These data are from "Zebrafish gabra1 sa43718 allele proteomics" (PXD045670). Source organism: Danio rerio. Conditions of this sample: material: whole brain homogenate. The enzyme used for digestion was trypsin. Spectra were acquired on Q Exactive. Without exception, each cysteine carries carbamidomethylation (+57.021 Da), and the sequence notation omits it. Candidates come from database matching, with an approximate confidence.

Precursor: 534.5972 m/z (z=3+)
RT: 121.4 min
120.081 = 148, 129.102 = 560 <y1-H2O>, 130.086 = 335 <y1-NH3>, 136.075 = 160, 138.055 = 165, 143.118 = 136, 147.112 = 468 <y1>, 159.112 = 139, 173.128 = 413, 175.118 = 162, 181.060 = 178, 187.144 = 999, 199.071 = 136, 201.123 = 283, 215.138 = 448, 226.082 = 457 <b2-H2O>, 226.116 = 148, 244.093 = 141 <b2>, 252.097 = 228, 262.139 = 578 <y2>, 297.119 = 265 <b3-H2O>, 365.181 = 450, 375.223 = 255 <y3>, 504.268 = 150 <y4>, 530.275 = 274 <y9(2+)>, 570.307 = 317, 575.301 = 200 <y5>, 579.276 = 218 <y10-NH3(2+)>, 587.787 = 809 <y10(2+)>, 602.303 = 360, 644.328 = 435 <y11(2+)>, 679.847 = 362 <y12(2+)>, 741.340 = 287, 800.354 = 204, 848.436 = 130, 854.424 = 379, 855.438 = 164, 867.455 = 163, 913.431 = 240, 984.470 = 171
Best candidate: ENAIDRAEQAEIDK, probability 0.99
Error: +0.3 ppm | Backbone bonds with an ion: 9 of 13 | Stretches of unproven order: E1-N2, R6-Q9